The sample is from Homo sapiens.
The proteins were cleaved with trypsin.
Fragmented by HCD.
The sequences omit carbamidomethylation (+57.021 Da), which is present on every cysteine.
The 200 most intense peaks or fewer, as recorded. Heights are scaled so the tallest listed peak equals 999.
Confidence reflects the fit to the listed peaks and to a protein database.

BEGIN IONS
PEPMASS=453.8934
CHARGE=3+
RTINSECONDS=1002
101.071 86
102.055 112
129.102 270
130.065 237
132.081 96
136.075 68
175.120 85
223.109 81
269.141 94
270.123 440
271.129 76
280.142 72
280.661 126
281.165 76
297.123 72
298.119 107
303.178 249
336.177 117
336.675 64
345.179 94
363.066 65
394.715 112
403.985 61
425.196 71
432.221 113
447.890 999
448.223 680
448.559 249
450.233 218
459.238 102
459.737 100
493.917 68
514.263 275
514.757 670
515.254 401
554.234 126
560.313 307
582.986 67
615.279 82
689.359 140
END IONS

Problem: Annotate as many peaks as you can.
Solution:
y1: 175.12
y2: 303.18
y3: 432.22
y4: 560.31
y4^2: 280.66
y5: 689.36
y5^2: 345.18
y6^2: 394.72
y7^2: 459.24
y5-H2O^2: 336.18
y7-H2O^2: 450.23
y8-H2O^2: 514.26
y8-NH3^2: 514.76
b2-NH3: 298.12
b3-H2O: 425.20
b4-H2O: 554.23
a1: 101.07
precursor-H2O^3: 447.89
Imm-E: 102.06
y4^2 M+1: 281.17
y5-H2O^2 M+1: 336.68
precursor-H2O^3 M+1: 448.22
precursor-H2O^3 M+2: 448.56
y7^2 M+1: 459.74
y8-NH3^2 M+1: 515.25

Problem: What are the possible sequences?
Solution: QWQEVEKEQR
Assignment confidence: firm, 99%